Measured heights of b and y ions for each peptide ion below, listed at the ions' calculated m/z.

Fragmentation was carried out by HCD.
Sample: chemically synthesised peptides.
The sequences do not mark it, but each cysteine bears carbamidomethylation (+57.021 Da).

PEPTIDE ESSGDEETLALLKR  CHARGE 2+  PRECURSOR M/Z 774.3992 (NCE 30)
175.119	60% (y1)
217.082	12% (b2)
303.214	41% (y2)
416.298	49% (y3)
476.162	17% (b5)
529.382	56% (y4)
536.822	25% (y9++)
594.335	14% (y10++)
600.419	78% (y5)
605.205	4% (b6)
622.846	25% (y11++)
666.362	100% (y12++)
709.878	48% (y13++)
713.503	51% (y6)
814.551	100% (y7)
943.594	64% (y8)
1019.416	7% (b10)
1072.636	48% (y9)
1187.663	25% (y10)
1244.684	34% (y11)
1331.717	25% (y12)

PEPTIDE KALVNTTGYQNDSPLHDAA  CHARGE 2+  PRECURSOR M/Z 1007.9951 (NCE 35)
200.139	31% (b2)
276.119	3% (y3)
313.223	40% (b3)
412.292	52% (b4)
413.178	100% (y4)
526.262	8% (y5)
526.335	9% (b5)
623.315	58% (y6)
627.382	7% (b6)
653.325	3% (b12++)
710.347	33% (y7)
728.430	7% (b7)
785.452	6% (b8)
825.374	8% (y8)
870.439	6% (b16++)
927.953	15% (b17++)
939.417	14% (y9)
948.515	9% (b9)
963.471	5% (b18++)
1067.475	5% (y10)
1076.573	5% (b10)
1230.539	4% (y11)
1287.560	13% (y12)
1305.643	7% (b12)
1388.608	8% (y13)
1392.675	6% (b13)

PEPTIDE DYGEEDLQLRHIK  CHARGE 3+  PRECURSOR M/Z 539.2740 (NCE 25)
147.113	1% (y1)
260.197	1% (y2)
279.098	8% (b2)
336.119	1% (b3)
454.295	2% (y7++)
465.162	1% (b4)
511.809	3% (y8++)
576.330	9% (y9++)
640.852	7% (y10++)
666.441	1% (y5)
669.362	100% (y11++)
678.813	1% (b11++)
750.894	1% (y12++)

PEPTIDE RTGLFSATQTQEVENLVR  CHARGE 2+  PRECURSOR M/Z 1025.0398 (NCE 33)
175.119	100% (y1)
274.187	6% (y2)
428.262	4% (b4)
501.314	58% (y4)
575.330	7% (b5)
630.357	5% (y5)
660.831	22% (b12++)
729.425	27% (y6)
733.399	7% (b7)
831.908	6% (b15++)
834.447	7% (b8)
858.468	4% (y7)
888.450	24% (b16++)
962.505	14% (b9)
1063.553	5% (b10)
1087.574	14% (y9)
1191.612	7% (b11)
1316.680	7% (y11)
1320.654	25% (b12)
1387.718	6% (y12)
1419.723	5% (b13)
1474.750	7% (y13)
1548.765	20% (b14)

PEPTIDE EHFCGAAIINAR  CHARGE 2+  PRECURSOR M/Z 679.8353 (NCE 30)
175.119	12% (y1)
246.156	2% (y2)
267.109	64% (b2)
360.199	9% (y3)
414.177	28% (b3)
473.283	13% (y4)
586.367	9% (y5)
615.314	26% (y11++)
657.404	16% (y6)
702.266	3% (b6)
728.441	12% (y7)
773.304	3% (b7)
785.463	39% (y8)
945.493	74% (y9)
1092.562	100% (y10)

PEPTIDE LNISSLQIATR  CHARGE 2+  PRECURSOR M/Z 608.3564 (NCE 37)
175.119	10% (y1)
228.134	82% (b2)
276.167	6% (y2)
341.218	5% (b3)
347.204	11% (y3)
428.250	1% (b4)
460.288	11% (y4)
515.282	1% (b5)
588.346	18% (y5)
701.430	15% (y6)
756.425	1% (b7)
788.462	41% (y7)
875.495	100% (y8)
988.579	39% (y9)
1102.621	8% (y10)

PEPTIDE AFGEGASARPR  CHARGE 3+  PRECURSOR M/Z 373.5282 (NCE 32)
175.119	6% (y1)
214.640	1% (y3++)
219.113	5% (b2)
250.159	1% (y4++)
272.172	10% (y2)
276.134	1% (b3)
293.675	3% (y5++)
329.193	2% (y6++)
357.704	34% (y7++)
422.225	12% (y8++)
424.206	1% (b9++)
428.273	1% (y3)
450.736	100% (y9++)
499.310	2% (y4)
524.270	12% (y10++)
586.342	5% (y5)
657.379	1% (y6)
714.401	5% (y7)
843.443	1% (y8)
900.465	1% (y9)

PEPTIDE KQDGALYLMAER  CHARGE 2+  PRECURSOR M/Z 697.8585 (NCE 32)
175.119	25% (y1)
257.161	13% (b2)
304.162	3% (y2)
372.188	15% (b3)
375.199	12% (y3)
429.209	1% (b4)
500.246	8% (b5)
506.239	19% (y4)
613.330	9% (b6)
619.323	27% (y5)
633.811	4% (y11++)
776.394	5% (b7)
782.387	45% (y6)
889.478	5% (b8)
895.471	38% (y7)
966.508	12% (y8)
1020.518	3% (b9)
1023.529	59% (y9)
1091.555	1% (b10)
1138.556	100% (y10)
1220.598	3% (b11)
1266.615	57% (y11)